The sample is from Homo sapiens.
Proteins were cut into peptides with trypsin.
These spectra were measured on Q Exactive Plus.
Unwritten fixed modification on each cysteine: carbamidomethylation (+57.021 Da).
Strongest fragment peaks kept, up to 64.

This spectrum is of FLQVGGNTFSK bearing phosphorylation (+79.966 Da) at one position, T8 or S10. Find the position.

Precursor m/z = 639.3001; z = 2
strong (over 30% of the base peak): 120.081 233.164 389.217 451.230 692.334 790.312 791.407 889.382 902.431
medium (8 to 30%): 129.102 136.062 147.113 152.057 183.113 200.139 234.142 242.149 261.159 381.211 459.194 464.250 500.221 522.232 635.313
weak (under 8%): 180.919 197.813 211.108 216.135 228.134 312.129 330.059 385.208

The assignment to T8 agrees with y2+ at 234.142 and y3+ at 381.211, while the assignment to S10 does not. Modification site T8, peptide FLQVGGNT[+79.9663]FSK.

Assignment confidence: 95%
Explained peaks: 120.081: immonium F; 129.102: y1-H2O+; 147.113: y1+; 200.139: int QV-CO; 216.135: y2-H2O+; 228.134: int QV; 233.164: a2+; 234.142: y2+; 242.149: int LQ; 261.159: b2+; 381.211: y3+; 389.217: b3+; 464.250: y4-H3PO4+; 500.221: y9-H2O++; 635.313: y6-H3PO4+; 692.334: y7-H3PO4+; 790.312: y7+; 791.407: y8-H3PO4+; 889.382: y8+